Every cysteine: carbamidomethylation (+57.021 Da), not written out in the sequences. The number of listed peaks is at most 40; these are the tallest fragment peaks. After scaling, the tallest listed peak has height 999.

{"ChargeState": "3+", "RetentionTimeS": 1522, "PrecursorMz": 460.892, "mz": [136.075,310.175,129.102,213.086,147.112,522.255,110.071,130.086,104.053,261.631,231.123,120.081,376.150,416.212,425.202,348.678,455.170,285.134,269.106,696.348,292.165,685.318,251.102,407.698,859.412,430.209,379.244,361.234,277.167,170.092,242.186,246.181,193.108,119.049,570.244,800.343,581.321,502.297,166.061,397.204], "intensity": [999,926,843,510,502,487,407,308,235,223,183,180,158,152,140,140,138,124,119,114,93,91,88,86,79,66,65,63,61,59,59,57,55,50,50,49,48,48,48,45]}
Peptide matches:
* LKHMADYPDYK, probability 0.99
Bond coverage: 8 of 10
Ions assigned: Imm-M 104.053; Imm-H 110.071; y1-H2O 129.102; y1-NH3 130.086; Imm-Y 136.075; y1 147.112; PD internal 213.086; b2 242.186; y4++ 261.631; HM internal 269.106; y2-H2O 292.165; y2 310.175; b6++ 348.678; b3-H2O 361.234; DYP internal 376.150; b3 379.244; y3 425.202; b7++ 430.209; HMAD internal 455.170; y4 522.255; y9++ 570.244; b5 581.321; y5 685.318; b6 696.348; y6 800.343; b7 859.412

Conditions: The sample under study is from Homo sapiens. Sample conditions: method: strong cation exchange fractionation; extract: strong cation exchange peptide fraction; fraction: SCX fraction X. The protein sample was treated with trypsin for digestion. Spectra were acquired by HCD fragmentation.